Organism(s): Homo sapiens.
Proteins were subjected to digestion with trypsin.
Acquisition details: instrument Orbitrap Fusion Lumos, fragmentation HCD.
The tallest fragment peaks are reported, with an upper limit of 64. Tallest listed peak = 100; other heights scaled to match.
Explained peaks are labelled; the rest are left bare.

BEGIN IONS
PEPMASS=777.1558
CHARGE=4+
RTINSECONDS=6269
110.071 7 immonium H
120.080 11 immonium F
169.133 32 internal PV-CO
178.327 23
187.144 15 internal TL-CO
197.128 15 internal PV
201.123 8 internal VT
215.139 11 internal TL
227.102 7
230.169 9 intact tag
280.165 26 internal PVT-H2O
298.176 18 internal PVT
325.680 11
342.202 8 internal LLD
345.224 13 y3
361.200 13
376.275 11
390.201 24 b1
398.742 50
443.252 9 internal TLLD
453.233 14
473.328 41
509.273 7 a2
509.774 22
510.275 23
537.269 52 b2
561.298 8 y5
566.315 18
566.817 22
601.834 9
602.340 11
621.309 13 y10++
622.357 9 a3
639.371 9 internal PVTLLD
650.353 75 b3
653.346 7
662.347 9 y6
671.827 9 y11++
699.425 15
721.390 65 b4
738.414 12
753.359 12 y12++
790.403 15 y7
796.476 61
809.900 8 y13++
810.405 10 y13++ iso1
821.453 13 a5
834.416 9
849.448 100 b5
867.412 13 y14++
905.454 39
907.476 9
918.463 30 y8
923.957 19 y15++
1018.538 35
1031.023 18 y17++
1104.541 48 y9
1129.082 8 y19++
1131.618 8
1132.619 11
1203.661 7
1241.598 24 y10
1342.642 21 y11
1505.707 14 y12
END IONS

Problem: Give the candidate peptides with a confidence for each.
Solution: (tmt)-C(cam)FLAQPVTLLDIYTHWQQTSELGR
How sure: 99%
Alternatives: none

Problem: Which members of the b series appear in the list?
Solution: b1, b2, b3, b4 and b5.

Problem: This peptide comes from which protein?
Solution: Treacle protein (TCOF1, Q13428), residues 38 to 61.

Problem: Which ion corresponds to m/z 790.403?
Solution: m/z 790.403, ion y7, the last 7 residues (QTSELGR), charge 1+.